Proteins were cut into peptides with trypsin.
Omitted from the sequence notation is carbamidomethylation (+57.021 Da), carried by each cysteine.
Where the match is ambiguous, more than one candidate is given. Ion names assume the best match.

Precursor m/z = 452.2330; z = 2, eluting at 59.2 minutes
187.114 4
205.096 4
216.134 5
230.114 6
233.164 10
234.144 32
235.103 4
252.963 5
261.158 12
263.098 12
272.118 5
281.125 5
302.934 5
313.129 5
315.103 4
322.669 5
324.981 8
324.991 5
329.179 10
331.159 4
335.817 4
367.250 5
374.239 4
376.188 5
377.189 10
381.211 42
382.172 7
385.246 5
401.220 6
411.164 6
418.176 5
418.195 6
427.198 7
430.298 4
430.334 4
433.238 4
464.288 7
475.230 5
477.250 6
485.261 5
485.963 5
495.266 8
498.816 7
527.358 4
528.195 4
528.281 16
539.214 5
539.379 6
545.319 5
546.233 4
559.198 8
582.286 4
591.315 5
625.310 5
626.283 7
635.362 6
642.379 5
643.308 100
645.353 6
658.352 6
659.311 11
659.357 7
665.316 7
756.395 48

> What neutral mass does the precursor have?
Applying (m/z − 1.00728) × 2 yields 902.451 Da.

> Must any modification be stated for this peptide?
No, none to report.

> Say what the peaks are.
- y2-H2O, 216.134
- a2, 233.164
- y2, 234.144
- b2, 261.158
- b3, 376.188
- y3, 381.211
- y4, 528.281
- y5-H2O, 625.310
- y5-NH3, 626.283
- y5, 643.308
- y6, 756.395

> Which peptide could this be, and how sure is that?
FLDFFSK
ID confidence: 0.99

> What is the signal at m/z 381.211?
The signal at m/z 381.211 is annotated y3: the last 3 residues (FSK), charge 1+.